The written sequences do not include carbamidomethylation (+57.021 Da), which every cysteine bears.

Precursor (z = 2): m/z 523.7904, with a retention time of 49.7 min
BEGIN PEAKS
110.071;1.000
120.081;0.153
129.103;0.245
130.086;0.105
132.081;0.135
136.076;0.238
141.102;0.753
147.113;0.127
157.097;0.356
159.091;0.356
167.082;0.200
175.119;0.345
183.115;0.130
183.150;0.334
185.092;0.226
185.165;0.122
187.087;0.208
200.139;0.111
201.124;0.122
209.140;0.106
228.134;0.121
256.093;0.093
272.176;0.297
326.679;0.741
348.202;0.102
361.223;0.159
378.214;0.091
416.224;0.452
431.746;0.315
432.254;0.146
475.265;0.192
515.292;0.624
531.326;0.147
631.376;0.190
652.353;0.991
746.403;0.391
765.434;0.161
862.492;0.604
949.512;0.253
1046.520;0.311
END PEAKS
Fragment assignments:
mz,ion
175.119,y1
272.176,y2
416.224,y4
515.292,y5
652.353,y6
326.679,y6(2+)
765.434,y7
862.492,y8
431.746,y8(2+)
949.512,y9
475.265,y9(2+)
185.092,b2
167.082,b2-H2O
157.097,a2
348.202,PIH internal
110.071,Imm-H
Proposed sequence: PSPIHVSGPR
Certainty: 0.99
Mods: none; Theoretical neutral mass: 1045.5669 Da; Mass error: -0.6 ppm; Explained intensity: 58%; From protein: Diamine oxidase [copper-containing] (AOC1, P19801); Location: 292-301; Protein's organism: Homo sapiens; Neutral mass: 1045.566 Da; Peptide ends: one end was not made by the enzyme

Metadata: Sampled organism(s): Homo sapiens. Sample details: material: urine; method: Orbitrap Exploris 480, FAIMS 3 compensation voltages, 180 min gradient. Digestion enzyme: trypsin. Fragment ions were generated by HCD.